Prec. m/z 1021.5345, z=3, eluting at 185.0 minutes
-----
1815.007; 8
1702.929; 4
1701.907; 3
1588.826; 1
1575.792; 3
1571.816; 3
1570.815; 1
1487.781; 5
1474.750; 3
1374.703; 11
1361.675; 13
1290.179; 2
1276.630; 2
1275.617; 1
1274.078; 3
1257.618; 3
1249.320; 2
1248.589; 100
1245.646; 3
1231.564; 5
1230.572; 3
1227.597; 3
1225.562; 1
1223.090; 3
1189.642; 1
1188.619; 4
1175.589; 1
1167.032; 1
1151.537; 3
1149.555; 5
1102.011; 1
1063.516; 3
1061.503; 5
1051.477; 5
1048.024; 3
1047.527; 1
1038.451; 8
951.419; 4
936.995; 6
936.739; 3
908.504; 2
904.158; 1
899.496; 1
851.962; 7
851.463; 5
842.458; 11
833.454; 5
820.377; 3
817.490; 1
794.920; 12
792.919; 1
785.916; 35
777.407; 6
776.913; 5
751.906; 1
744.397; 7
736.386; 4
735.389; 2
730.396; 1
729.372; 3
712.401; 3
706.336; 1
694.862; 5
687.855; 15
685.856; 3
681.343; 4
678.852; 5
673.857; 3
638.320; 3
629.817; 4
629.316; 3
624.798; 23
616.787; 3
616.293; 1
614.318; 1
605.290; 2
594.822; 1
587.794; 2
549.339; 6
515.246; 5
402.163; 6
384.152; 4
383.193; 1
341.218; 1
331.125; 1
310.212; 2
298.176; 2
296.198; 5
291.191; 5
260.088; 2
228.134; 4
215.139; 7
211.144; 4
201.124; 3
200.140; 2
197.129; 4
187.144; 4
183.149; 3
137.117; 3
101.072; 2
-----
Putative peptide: VTIPLHGVANDAGEITLIPLSMNTNQESK
Assignment confidence: secure
Modified residues: none
Chemical formula: C132H220N36O45S
Calculated monoisotopic mass: 3061.5754 Da
Intensity explained: 68%
From protein: Retinoblastoma-like protein 1 (RBL1, P28749)
Location: 718-746
Observed mass: 3061.582 Da
Order taken from the database: V1-T2, I3-V8, A9-A12, N25-K29
Ion assignments:
605.29,y5
706.34,y6
820.38,y7
951.42,y8
1038.45,y9
1151.54,y10
1248.59,y11
624.80,y11^2
1361.68,y12
681.34,y12^2
1474.75,y13
1575.79,y14
201.12,b2
817.49,b8
594.82,b12^2
1245.65,b13
1374.70,b14
687.86,b14^2
1487.78,b15
744.40,b15^2
1588.83,b16
794.92,b16^2
1701.91,b17
851.46,b17^2
1815.01,b18
1230.57,y11-H2O
1231.56,y11-NH3
616.29,y11-NH3^2
729.37,y13-NH3^2
296.20,b3-H2O
678.85,b14-H2O^2
735.39,b15-H2O^2
1570.82,b16-H2O
1571.82,b16-NH3
785.92,b16-H2O^2
842.46,b17-H2O^2
899.50,b18-NH3^2
183.15,internal-IP-CO
187.14,internal-TI-CO
197.13,internal-TI-H2O
211.14,internal-IP
215.14,internal-TI
228.13,internal-GVA
298.18,internal-PLS
101.07,immonium Q
851.96,b17^2 iso1

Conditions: Sample source (organism): Homo sapiens. Sample details: material: cells; strain: 143B.TK- and its rho0 derivative (mixed); method: SILAC labelling, Q Exactive; silac mix: rho0 cells versus parental 143B.TK- cells. Digestion was done with trypsin. The data were collected using HCD fragmentation.